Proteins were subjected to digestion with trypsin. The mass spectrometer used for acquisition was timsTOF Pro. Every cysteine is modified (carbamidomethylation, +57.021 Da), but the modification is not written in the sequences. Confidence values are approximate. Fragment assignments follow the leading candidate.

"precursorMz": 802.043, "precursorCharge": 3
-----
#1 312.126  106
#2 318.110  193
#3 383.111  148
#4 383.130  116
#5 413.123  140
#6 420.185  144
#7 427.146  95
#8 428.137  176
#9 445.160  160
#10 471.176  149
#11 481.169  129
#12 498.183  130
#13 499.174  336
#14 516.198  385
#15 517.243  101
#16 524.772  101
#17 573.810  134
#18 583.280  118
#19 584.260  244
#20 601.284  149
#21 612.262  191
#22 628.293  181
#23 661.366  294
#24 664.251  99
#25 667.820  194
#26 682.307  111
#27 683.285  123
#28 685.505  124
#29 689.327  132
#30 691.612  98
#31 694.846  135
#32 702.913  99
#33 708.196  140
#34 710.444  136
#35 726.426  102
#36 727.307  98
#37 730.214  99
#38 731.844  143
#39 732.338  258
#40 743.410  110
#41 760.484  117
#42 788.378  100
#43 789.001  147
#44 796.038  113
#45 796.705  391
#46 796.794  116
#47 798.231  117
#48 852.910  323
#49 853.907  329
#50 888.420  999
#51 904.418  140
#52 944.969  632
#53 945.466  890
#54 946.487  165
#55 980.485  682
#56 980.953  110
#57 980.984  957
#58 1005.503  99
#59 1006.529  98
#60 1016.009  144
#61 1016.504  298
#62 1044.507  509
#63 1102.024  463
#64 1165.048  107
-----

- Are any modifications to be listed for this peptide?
  Negative.

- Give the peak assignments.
  y5 at 661.366, y9 at 1005.503, y13++ at 731.844, y14++ at 788.378, y15++ at 852.910, y16++ at 888.420, y17++ at 944.969, y18++ at 980.485, y19++ at 1016.009, y20++ at 1044.507, y21++ at 1102.024, b5 at 445.160, b6 at 516.198, b5-H2O at 427.146, b5-NH3 at 428.137, b6-H2O at 498.183, b6-NH3 at 499.174, b7-NH3 at 612.262, b8-H2O at 682.307, b8-NH3 at 683.285, parent-H2O+++ at 796.038, y17++ isotope at 945.466, y18++ isotope at 980.984, y19++ isotope at 1016.504

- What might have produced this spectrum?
  SNDGAALAELEEQAASADKPNFR - 99%

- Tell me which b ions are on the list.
  b5 and b6.

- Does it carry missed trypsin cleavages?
  No missed sites.

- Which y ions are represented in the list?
  y5, y9, y13, y14, y15, y16, y17, y18, y19, y20 and y21.

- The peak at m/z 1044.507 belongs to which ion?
  Ion y20++ is the peak at m/z 1044.507: the last 20 residues (GAALAELEEQAASADKPNFR), charge 2+.